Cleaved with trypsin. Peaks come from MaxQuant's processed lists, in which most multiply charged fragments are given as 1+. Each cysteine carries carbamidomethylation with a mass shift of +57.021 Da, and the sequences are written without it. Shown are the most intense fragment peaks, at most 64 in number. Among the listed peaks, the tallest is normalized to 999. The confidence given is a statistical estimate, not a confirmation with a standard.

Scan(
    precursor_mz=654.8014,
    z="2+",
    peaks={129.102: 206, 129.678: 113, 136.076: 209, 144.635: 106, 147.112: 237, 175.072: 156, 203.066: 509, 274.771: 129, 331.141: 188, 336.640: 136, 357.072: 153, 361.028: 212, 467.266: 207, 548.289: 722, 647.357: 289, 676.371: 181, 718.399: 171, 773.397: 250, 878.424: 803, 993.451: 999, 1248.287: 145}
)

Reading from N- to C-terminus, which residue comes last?
Lysine [K].

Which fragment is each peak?
y1-H2O 129.102
y1 147.112
a2 175.072
b2 203.066
y4 548.289
y5 647.357
y6 718.399
y7 878.424
y8 993.451

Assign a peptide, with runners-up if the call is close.
SDLDCAVCLQK
P(correct): 99%

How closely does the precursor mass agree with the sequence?
Taking 654.7998 as the calculated m/z, the error equals +2.5 ppm.

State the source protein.
E3 ubiquitin-protein ligase (LOC113495869, A0A7E5VQQ4, Trichoplusia ni), residues 10 to 20.

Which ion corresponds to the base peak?
The ion y8 gives the peak at m/z 993.451; it corresponds to the last 8 residues (DCAVCLQK), charge 1+.